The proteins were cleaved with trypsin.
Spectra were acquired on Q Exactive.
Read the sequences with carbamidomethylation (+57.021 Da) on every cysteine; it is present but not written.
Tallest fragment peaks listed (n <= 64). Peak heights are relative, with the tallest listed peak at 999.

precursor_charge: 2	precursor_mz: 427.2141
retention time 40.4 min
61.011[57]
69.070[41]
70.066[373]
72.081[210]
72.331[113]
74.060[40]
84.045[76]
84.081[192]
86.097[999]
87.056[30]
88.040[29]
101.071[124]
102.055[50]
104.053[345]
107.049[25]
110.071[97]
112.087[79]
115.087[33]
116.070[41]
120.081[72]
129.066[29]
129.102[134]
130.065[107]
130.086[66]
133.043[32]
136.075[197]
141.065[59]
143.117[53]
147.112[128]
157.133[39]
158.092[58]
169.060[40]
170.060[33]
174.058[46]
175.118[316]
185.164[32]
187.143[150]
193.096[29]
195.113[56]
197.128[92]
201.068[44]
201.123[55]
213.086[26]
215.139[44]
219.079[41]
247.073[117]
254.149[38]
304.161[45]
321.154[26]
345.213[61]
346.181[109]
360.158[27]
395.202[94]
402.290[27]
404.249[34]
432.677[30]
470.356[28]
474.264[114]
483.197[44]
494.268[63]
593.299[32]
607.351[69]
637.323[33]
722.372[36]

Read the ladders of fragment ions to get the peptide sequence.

The precursor ion at m/z 427.2141 carries charge 2+, so its neutral mass is 852.414 Da.

y ions read from the C-terminal end; the starting point is water plus a proton (19.018):
y1 175.118: +156.100 = R
y3 395.202: +220.084 = a gap that fits G + Y (order open)
y4 494.268: +99.066 = V
y5 607.351: +113.083 = L/I
y6 722.372: +115.021 = D
Step from the last y ion to MH+: 131.05 = M

b ions read from the N-terminal end; the starting point is a proton (1.007):
b2 247.073: +246.066 = a gap that fits D + M (order open)
b3 360.158: +113.085 = L/I

Result: MDLV<220.084>R, incomplete where a mass is shown. L stands for leucine or isoleucine, which have the same mass.

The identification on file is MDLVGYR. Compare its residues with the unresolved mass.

220.084: GY, 220.085 by calculation
The peptide's calculated mass is 852.416 Da.

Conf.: very high
What each peak is: imm L/I (86.097); imm M (104.053); y1 (175.118); imm V (72.081); imm Y (136.075); b2 (247.073); y3 (395.202); imm R-NH3 (112.087); y5 (607.351); y4 (494.268); y1-NH3 (158.092); a2 (219.079); y6 (722.372); imm D (88.040); b3 (360.158); y2-NH3 (321.154)